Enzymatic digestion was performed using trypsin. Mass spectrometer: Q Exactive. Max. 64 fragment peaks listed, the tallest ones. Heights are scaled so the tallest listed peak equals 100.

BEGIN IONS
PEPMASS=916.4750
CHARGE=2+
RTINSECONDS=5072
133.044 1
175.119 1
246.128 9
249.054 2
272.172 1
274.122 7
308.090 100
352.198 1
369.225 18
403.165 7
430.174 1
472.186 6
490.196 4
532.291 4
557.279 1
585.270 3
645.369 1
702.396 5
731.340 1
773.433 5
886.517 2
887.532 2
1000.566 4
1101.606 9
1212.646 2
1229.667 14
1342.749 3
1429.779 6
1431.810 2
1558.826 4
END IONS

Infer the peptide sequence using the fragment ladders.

Taking the precursor at m/z 916.4750 with its charge of 2+, we get a neutral mass of 1830.935 Da.

y series | from C-terminus | start H2O + H+ (19.018):
y1 175.119: +156.101 = R
y2 272.172: +97.053 = P
y3 369.225: +97.053 = P
y4 532.291: +163.066 = Y
y5 645.369: +113.078 = L/I
y6 702.396: +57.027 = G
y7 773.433: +71.037 = A
y8 886.517: +113.084 = L/I
y9 1000.566: +114.049 = N
y10 1101.606: +101.040 = T
y11 1229.667: +128.061 = Q
y12 1342.749: +113.082 = L/I
y13 1429.779: +87.030 = S
y14 1558.826: +129.047 = E
Intact peptide (MH+) less the final y ion: 273.12 = a gap that fits C(+57.02) + L/I, or S + W (order open)

The b-ion series, read from the N-terminus, with a start of 1.007 (one proton):
b2 274.122: +273.115 = a gap that fits C(+57.02) + L/I, or S + W (order open)
b3 403.165: +129.043 = E
b4 490.196: +87.031 = S
b6 731.340: +241.144 = a gap that fits L/I + Q (order open)

Reading, N- to C-terminus: [273.115]ESLQTNLAGLYPPR (unresolved stretches are given as masses). Any L could be I.

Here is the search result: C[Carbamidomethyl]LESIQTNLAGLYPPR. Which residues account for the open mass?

- C[Carbamidomethyl]L: calculated 273.115, observed 273.115
The peptide's calculated mass is 1830.930 Da.

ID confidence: secure, 99%
Labelled peaks: y3 = 369.225, y11 = 1229.667, y10 = 1101.606, a2 = 246.128, b3 = 403.165, b2 = 274.122, y13 = 1429.779, b4-H2O = 472.186, y7 = 773.433, y6 = 702.396, y4 = 532.291, y14 = 1558.826, y9 = 1000.566, b4 = 490.196, y12 = 1342.749, b5-H2O = 585.270, y8 = 886.517, y11-NH3 = 1212.646, a1 = 133.044, y1 = 175.119, y5 = 645.369, y2 = 272.172, b6 = 731.340, y3-NH3 = 352.198